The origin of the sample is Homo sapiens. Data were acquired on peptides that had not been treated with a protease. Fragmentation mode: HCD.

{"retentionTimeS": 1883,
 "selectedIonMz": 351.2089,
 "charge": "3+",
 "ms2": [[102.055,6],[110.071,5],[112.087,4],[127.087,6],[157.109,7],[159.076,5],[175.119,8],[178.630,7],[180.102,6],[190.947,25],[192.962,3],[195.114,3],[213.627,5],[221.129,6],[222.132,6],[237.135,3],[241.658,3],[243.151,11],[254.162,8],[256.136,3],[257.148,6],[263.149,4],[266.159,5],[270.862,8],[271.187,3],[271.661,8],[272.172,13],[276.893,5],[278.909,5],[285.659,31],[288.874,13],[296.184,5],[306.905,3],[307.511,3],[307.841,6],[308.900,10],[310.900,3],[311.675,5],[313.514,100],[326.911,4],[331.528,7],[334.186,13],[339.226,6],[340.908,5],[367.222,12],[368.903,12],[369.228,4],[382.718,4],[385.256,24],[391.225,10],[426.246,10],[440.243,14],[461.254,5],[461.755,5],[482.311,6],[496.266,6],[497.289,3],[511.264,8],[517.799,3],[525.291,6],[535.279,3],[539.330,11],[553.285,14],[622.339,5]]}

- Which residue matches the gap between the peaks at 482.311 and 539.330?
  The spacing of 57.019 matches glycine (G), whose residue mass is 57.021.

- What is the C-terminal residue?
  Leucine or isoleucine, symbol L/I.

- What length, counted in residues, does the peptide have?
  Residues: 9.

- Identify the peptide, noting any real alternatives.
  RRAEGPPRL - 0.99

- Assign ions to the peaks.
  385.256 [y3], 482.311 [y4], 241.658 [y4++], 539.330 [y5], 157.109 [b2++], 257.148 [b4++], 285.659 [b5++], 334.186 [b6++], 296.184 [b2-NH3], 367.222 [b3-NH3], 496.266 [b4-NH3], 553.285 [b5-NH3], 102.055 [Imm-E], 112.087 [Imm-R-NH3]

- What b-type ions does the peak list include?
  b2, b4, b5 and b6.